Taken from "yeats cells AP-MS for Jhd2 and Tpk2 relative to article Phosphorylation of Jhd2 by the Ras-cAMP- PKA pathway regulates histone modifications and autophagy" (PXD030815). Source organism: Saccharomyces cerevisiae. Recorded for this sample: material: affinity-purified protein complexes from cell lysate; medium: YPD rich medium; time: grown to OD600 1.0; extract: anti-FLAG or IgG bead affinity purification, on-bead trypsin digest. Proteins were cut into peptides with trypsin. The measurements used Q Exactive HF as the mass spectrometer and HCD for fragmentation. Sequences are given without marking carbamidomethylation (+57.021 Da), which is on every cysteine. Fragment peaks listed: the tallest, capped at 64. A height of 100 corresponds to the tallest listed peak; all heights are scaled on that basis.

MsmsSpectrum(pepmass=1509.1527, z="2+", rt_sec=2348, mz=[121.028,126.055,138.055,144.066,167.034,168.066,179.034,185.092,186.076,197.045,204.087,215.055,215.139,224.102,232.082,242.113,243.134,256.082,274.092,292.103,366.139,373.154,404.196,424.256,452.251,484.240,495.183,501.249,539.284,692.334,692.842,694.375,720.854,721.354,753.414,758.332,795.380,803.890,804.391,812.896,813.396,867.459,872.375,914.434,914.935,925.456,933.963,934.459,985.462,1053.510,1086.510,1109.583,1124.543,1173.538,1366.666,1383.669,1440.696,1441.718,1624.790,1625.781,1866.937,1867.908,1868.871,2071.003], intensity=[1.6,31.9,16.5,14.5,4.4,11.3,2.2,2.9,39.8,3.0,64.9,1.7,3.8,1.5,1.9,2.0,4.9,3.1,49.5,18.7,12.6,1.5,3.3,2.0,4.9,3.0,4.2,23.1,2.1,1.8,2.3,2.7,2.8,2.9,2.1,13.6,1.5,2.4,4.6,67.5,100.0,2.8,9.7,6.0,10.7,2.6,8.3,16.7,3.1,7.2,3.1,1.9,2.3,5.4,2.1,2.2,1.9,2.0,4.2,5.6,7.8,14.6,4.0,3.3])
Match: LEPSGPISTINPCPPCK, carrying O-linked sugar of composition HexNAc2Hex1NeuAc2 (+1150.402 Da) at an undetermined site (confidence 0.90)
Neutral mass: 3016.291 Da
Ion assignments: 813.396 [y15++ isotope], 812.896 [y15++], 204.087 [HexNAc], 274.092 [NeuAc-H2O], 186.076 [HexNAc-H2O], 501.249 [y4+], 292.103 [NeuAc], 934.459 [Y0++ isotope], 138.055 [HexNAc fragment], 144.066 [HexNAc fragment], 758.332 [y6+], 366.139 [HexHexNAc], 168.066 [HexNAc-2H2O], 872.375 [y7+], 933.963 [Y0++], 1625.781 [y15+ isotope], 1173.538 [y10+], 243.134 [b2+], 452.251 [internal PSGPI], 1624.790 [y15+], 215.139 [a2+], 404.196 [y3+], 985.462 [y8+], 1086.510 [y9+], 484.240 [b5+], 721.354 [y13++ isotope], 185.092 [internal PS], 720.854 [y13++], 694.375 [b7+], 803.890 [y15-H2O++], 1383.669 [y12+], 1366.666 [b13+], 539.284 [internal PSGPIS], 242.113 [internal PSG], 1109.583 [b11+], 1440.696 [y13+], 224.102 [internal PSG-H2O]